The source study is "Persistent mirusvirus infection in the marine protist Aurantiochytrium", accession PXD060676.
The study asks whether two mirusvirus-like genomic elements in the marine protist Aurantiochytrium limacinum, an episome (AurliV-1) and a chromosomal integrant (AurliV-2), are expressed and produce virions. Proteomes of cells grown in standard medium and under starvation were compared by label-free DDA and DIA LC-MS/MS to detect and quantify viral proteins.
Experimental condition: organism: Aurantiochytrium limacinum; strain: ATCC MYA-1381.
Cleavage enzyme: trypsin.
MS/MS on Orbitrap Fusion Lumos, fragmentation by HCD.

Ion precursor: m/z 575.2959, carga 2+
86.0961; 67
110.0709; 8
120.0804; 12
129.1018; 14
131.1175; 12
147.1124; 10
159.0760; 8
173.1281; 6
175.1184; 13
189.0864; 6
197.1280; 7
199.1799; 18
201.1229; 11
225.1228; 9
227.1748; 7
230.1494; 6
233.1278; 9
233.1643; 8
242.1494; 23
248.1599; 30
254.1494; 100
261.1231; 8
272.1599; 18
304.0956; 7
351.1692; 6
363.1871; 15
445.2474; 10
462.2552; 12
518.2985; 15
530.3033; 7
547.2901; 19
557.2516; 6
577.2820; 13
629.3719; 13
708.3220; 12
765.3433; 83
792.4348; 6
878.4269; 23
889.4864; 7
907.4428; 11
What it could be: unidentified
Measured neutral mass: 1148.577 Da